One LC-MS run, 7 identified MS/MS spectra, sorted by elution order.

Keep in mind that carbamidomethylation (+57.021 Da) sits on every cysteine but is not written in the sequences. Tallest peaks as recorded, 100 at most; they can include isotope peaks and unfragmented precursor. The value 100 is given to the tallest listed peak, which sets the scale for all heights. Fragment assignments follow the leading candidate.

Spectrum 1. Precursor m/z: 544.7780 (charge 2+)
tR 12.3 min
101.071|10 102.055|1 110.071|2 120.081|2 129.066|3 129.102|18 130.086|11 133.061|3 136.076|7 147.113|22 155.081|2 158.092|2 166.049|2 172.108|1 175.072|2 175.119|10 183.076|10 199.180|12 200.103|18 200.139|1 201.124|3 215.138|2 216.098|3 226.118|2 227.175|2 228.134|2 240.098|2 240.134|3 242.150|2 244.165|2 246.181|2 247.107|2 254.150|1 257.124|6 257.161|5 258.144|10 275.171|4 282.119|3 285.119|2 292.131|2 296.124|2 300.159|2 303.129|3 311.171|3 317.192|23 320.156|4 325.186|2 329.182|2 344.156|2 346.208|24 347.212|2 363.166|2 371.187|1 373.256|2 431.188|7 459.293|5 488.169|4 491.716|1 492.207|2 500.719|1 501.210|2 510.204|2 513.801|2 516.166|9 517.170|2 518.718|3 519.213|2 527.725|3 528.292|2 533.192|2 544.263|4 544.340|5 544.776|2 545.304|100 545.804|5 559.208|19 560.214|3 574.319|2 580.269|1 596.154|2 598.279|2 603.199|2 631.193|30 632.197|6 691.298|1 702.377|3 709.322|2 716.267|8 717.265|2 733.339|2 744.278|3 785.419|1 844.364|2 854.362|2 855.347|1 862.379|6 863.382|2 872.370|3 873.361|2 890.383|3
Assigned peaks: 102.055 imm. E, 129.102 y1-H2O+, 130.086 y1-NH3+, 147.113 y1+, 199.180 a2+, 227.175 b2+, 246.181 y2+, 544.776 precursor++, 733.339 y6+, 844.364 y7-H2O+, 862.379 y7+, 863.382 y7+ isotope
Candidate peptides:
  LIENEDEVK, probability 0.90

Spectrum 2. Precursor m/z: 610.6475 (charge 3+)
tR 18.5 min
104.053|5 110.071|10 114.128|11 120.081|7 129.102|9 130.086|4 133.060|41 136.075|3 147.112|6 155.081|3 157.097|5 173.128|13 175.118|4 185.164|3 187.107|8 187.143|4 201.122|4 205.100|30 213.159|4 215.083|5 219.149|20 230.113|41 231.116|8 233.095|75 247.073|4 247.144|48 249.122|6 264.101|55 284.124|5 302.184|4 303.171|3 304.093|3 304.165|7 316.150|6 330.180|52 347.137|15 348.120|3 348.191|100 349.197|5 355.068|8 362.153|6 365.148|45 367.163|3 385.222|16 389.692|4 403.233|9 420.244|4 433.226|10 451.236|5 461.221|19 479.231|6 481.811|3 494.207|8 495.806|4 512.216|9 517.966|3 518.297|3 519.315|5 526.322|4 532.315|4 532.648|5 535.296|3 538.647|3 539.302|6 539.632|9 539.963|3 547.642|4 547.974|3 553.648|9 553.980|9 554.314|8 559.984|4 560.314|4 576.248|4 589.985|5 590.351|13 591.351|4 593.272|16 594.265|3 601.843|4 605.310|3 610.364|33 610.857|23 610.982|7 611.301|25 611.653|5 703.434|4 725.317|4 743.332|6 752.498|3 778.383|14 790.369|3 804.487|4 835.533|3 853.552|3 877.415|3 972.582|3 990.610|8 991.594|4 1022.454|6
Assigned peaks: 110.071 imm. H, 129.102 y1-H2O+, 130.086 y1-NH3+, 147.112 y1+, 420.244 y4+, 519.315 y5+, 535.296 y11-H2O++, 590.351 y6+, 591.351 y6+ isotope, 703.434 y7+, 725.317 b8-H2O+, 743.332 b8+, 804.487 y8+
Candidate peptides:
  SASAHSTTPGETIAVSSVK, probability 0.90

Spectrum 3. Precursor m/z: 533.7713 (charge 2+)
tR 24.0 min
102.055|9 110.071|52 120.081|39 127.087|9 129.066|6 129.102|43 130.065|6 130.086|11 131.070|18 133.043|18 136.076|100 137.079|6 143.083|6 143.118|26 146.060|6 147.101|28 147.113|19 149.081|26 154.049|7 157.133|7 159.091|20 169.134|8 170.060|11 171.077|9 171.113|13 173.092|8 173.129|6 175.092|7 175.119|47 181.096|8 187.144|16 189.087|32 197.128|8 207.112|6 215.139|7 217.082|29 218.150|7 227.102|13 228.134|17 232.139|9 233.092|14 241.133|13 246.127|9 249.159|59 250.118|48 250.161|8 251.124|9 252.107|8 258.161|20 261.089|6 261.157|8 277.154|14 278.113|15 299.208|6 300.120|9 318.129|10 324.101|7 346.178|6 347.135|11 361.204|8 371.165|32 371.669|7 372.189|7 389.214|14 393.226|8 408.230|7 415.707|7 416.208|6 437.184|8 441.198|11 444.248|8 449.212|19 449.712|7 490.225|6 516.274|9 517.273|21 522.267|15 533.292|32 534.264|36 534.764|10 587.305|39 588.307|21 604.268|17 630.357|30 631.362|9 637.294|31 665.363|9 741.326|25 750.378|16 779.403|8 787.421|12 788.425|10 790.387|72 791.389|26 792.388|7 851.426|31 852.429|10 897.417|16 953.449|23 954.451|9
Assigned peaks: 133.043 imm. C(cam), 136.076 imm. Y, 137.079 imm. Y isotope, 175.119 y1+, 249.159 a2+, 250.161 a2+ isotope, 277.154 b2+, 372.189 y3-NH3+, 389.214 y3+, 437.184 b3+, 517.273 y4+, 630.357 y5+, 631.362 y5+ isotope, 790.387 y6+, 791.389 y6+ isotope, 792.388 y6+ 2nd isotope, 953.449 y7+, 954.451 y7+ isotope
Candidate peptides:
  IYCLQVDR, probability 0.99

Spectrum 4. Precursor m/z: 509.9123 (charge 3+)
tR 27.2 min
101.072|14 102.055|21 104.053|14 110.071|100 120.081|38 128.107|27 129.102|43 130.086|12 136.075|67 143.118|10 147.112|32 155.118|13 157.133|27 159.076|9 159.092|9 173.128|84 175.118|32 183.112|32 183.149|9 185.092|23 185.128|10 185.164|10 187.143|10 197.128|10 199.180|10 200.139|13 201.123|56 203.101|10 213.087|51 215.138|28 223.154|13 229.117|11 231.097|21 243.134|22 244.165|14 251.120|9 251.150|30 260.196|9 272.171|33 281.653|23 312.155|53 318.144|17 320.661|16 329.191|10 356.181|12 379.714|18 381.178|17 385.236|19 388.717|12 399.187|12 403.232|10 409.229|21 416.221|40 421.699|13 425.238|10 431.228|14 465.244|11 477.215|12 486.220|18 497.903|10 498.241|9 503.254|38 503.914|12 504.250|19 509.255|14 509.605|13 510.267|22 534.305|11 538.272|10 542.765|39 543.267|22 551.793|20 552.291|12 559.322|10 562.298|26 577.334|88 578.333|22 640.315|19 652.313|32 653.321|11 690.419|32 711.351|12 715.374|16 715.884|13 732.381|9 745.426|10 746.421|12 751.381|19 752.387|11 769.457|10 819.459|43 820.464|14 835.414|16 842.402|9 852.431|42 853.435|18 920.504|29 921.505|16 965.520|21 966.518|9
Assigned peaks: 101.072 a1+, 102.055 imm. E, 104.053 imm. M, 110.071 imm. H, 175.118 y1+, 320.661 y6++, 356.181 y7++, 416.221 y4+, 421.699 y8++, 477.215 y9-H2O++, 486.220 y9++, 503.254 y5+, 542.765 y10++, 543.267 y10++ isotope, 640.315 y6+, 711.351 y7+
Candidate peptides:
  QDSILEMAHSPGSR, probability 0.99
Probably mixed in: VTELPGYIK, charge 2, m/z 510.29; its peaks: 147.112 y1+, 201.123 b2+, 260.196 y2+, 577.334 y5+, 690.419 y6+, 819.459 y7+, 920.504 y8+

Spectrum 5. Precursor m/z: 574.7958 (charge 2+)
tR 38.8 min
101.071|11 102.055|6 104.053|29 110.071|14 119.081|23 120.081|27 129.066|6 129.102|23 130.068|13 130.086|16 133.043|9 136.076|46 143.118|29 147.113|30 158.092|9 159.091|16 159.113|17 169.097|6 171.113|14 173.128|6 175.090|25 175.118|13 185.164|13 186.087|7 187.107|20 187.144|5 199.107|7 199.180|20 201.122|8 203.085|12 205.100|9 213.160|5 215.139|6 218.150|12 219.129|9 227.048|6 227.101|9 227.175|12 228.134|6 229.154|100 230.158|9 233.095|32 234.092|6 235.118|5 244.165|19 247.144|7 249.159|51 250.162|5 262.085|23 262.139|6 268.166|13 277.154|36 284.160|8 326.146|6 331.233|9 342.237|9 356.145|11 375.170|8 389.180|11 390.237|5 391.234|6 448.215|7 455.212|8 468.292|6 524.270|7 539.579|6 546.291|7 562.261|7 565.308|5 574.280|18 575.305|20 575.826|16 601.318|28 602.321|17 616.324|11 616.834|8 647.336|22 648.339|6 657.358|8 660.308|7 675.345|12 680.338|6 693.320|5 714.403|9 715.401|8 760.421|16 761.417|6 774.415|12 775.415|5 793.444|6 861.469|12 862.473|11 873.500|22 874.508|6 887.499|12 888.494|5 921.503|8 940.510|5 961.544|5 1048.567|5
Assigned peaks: 129.102 y1-H2O+, 130.086 y1-NH3+, 133.043 imm. C(cam), 147.113 y1+, 159.091 imm. W, 234.092 a2+, 262.085 b2+, 262.139 y2+, 375.170 b3+, 448.215 y3+, 524.270 y8++, 562.261 y4+, 675.345 y5+, 774.415 y6+, 775.415 y6+ isotope, 887.499 y7+
Candidate peptides:
  TCLVLNWDK, probability 0.90

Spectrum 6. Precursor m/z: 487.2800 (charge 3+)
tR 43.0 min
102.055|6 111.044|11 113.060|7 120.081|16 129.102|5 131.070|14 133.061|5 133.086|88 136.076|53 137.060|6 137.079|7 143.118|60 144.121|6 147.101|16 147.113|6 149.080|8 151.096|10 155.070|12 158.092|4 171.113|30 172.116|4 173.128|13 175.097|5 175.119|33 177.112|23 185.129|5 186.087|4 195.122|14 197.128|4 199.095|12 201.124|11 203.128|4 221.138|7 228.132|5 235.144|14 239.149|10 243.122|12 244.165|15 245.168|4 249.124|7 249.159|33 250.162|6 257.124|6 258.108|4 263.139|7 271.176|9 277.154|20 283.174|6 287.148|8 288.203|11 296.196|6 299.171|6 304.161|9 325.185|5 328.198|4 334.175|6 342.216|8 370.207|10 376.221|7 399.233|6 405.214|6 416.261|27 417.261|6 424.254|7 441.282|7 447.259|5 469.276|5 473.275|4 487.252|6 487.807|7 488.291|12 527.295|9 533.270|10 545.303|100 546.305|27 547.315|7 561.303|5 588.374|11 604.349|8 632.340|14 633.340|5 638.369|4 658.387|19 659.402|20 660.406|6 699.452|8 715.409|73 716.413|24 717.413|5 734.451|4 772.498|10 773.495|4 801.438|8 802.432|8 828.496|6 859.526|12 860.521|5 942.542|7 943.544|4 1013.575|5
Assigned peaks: 102.055 imm. E, 136.076 imm. Y, 137.079 imm. Y isotope, 158.092 y1-NH3+, 175.119 y1+, 186.087 internal AGG, 228.132 internal GGL, 249.159 a2+, 250.162 a2+ isotope, 257.124 internal AAGG, 271.176 y2-NH3+, 277.154 b2+, 288.203 y2+, 299.171 internal VAAG, 334.175 internal YVA, 376.221 b3+, 399.233 y3-NH3+, 405.214 internal YVAA, 416.261 y3+, 417.261 y3+ isotope, 447.259 b4+, 527.295 y4-H2O+, 545.303 y4+, 546.305 y4+ isotope, 604.349 a7+, 632.340 b7+, 633.340 b7+ isotope, 658.387 y5+, 715.409 y6+, 716.413 y6+ isotope, 717.413 y6+ 2nd isotope, 828.496 y7+, 942.542 y9+, 943.544 y9+ isotope, 1013.575 y10+
Candidate peptides:
  IYVAAGGLGIEQIR, probability 0.99

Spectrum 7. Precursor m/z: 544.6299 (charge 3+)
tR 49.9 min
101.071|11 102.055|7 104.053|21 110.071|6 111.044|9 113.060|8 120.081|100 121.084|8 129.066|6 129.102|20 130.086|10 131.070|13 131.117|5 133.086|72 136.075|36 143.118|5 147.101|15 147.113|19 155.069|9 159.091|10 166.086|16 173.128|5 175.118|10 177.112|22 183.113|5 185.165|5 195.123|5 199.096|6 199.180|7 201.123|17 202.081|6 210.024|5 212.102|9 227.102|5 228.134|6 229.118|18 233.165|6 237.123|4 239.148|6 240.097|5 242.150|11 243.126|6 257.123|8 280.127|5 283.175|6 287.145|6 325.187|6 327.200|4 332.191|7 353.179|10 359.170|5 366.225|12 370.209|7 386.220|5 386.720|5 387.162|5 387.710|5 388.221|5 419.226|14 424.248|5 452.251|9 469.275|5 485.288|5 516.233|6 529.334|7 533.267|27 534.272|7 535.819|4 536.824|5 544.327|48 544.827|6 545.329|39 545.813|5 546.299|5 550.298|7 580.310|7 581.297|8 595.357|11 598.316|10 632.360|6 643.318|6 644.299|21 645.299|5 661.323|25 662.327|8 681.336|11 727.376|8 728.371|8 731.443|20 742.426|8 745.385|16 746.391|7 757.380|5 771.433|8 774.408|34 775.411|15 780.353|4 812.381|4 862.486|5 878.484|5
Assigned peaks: 101.071 a1+, 102.055 imm. E, 120.081 imm. F, 121.084 imm. F isotope, 129.102 y1-H2O+, 130.086 y1-NH3+, 147.113 y1+, 240.097 b2-NH3+, 257.123 b2+, 332.191 y3+, 353.179 b3-NH3+, 370.209 b3+, 387.162 internal QNSG, 387.710 y7++, 419.226 y4+, 452.251 b4-NH3+, 469.275 b4+, 516.233 y5-NH3+, 533.267 y5+, 534.272 y5+ isotope, 580.310 b5-H2O+, 598.316 b5+, 643.318 y6-H2O+, 644.299 y6-NH3+, 645.299 y6-NH3+ isotope, 661.323 y6+, 662.327 y6+ isotope, 727.376 b6-H2O+, 745.385 b6+, 746.391 b6+ isotope, 757.380 y7-NH3+, 774.408 y7+, 775.411 y7+ isotope
Candidate peptides:
  QQIVEFILQNSGQK, probability 0.99

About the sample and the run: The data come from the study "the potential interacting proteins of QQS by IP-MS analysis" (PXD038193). In terms of species, the sample is from Arabidopsis thaliana. The sample: material: anthers; time: flower stage 12-15; genotype: QQS overexpression (35S:QQS-GFP); extract: anti-GFP immunoprecipitation. Protease for the digest: trypsin. The peptide ions were fragmented by HCD; the mass spectrometer was LTQ.